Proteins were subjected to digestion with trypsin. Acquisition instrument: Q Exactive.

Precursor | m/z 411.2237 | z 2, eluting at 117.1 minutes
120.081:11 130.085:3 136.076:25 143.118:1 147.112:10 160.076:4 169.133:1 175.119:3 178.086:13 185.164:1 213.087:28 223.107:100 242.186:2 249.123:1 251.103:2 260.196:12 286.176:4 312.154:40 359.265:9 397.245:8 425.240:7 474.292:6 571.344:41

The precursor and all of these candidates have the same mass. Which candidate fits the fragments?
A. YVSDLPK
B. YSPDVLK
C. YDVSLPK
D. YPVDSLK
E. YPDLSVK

Answer: B
b and y ions that find a matching peak: 1 for A, 7 for B, 1 for C, 2 for D and 1 for E.

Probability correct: 99%
Fragment matches: a2+ at 223.11 | y5+ at 571.34 | internal PDV at 312.15 | internal PD at 213.09 | immonium Y at 136.08 | y2+ at 260.20 | y1+ at 147.11 | y3+ at 359.27 | internal PDVL at 425.24 | y4+ at 474.29 | y5++ at 286.18 | y1-NH3+ at 130.09 | y2-H2O+ at 242.19 | b2+ at 251.10